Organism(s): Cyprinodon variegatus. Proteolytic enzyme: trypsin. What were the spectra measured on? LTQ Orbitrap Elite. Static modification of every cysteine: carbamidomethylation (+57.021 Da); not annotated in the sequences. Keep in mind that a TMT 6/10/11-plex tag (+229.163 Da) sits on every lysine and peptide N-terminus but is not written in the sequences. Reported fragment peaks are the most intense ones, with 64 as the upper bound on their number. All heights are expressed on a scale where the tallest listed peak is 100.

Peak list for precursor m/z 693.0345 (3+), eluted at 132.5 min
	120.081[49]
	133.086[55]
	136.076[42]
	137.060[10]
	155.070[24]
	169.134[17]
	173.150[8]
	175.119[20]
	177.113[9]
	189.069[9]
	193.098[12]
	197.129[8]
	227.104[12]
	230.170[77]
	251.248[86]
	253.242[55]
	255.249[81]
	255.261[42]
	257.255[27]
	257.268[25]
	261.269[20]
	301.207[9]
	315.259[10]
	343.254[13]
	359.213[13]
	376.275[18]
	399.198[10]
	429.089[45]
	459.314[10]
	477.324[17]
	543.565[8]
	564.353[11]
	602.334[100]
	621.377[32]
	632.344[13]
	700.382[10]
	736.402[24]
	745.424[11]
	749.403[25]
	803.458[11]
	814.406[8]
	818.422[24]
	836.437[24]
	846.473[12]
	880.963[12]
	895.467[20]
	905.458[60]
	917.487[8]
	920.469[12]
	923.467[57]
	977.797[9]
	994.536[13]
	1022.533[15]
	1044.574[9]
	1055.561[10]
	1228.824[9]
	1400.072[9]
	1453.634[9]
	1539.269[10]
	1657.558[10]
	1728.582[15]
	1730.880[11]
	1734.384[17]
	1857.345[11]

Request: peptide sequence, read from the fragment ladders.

Precursor record: m/z 693.0345 | charge 3+ | neutral mass 2076.082 Da.

y ladder (C-terminus first), start = water + proton (19.018):
y1 376.275: +357.257 = K(+229.16)
y2 477.324: +101.049 = T
y3 564.353: +87.029 = S
y4 621.377: +57.024 = G
y5 736.402: +115.025 = D
y 1055.561: +319.159 = maybe R + Y; order not shown
Last y ion to whole peptide (MH+): 1021.53 = a stretch of undetermined residues

b-ion ladder, read starting at the N-terminus, from a single proton (1.007):
b1 343.254: +342.247 = L/I with the terminal +229.16
b 602.334: +259.080 = maybe C(+57.02) + V, or M + Q; order not shown
b 749.403: +147.069 = F
b 836.437: +87.034 = S
b 923.467: +87.030 = S
b 1022.533: +99.066 = V

Reading, N- to C-terminus: L(259.080 Da)FSSV(319.159 Da)DGSTK (unresolved stretches are given as masses). I and L are not distinguished.

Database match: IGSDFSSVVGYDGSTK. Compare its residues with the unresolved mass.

- GSD: calculated 259.080, observed 259.080
- VGY: calculated 319.153, observed 319.159
Total: 2076.078 Da calculated, 2076.082 Da from the precursor.

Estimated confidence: 99%
Matched peaks: y1 +K (376.28), y2 +T (477.32), y3 +S (564.35), y4 +G (621.38), y5 +D (736.40), y8 +VGY (1055.56), b1 +I (343.25), b4 +GSD (602.33), b5 +F (749.40), b6 +S (836.44), b7 +S (923.47), b8 +V (1022.53), b6-H2O (818.42), b7-H2O (905.46), a1 (315.26), a3 (459.31), a7 (895.47), a8 (994.54), immonium F (120.08), immonium Y (136.08), cleaved tag (230.17)